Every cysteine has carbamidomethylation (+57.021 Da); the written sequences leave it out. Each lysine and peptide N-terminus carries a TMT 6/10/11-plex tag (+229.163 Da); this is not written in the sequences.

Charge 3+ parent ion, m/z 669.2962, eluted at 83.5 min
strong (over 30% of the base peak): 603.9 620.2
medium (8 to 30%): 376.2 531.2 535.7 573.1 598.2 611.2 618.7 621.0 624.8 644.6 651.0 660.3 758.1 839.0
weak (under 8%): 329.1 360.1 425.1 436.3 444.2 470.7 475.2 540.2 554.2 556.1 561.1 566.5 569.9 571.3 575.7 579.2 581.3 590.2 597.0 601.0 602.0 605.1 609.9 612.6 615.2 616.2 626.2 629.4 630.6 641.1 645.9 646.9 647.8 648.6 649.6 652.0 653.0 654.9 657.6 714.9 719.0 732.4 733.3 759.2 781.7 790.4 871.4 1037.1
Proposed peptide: DSVINLS[Phospho]ES[Phospho]VEDGPR, 0.99
Elemental formula: C74[13C]4H131N20[15N]O36P2 | Calculated monoisotopic mass: 2004.8645 Da | Protein's organism: Mus musculus | Observed mass: 2004.867 Da | Order not fixed by the main ion series: D1-V3, I4-N5, S7-V10, G13-R15
Annotated peaks:
y3	329.1
y4	444.2
y5	573.1
y10^2	624.8
b3	531.2
b5	758.1
b6	871.4
b8-H3PO4^2	535.7
b9-H3PO4^2	618.7
y7 or b12^2	839.0
b5 13C	759.2

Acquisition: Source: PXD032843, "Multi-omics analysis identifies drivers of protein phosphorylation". The sample material stems from Mus musculus. Sample details: strain: Collaborative Cross strains (mixed in multiplex); material: liver; treatment: fasted 6 hours; extract: Fe-NTA phosphopeptide enrichment; multiplexed samples: male and female mice of 58 Collaborative Cross strains plus pooled reference. Peptides were generated by digestion with trypsin. Fragment ions were generated by CID. Low-resolution MS/MS; allow 0.5 m/z on fragment masses.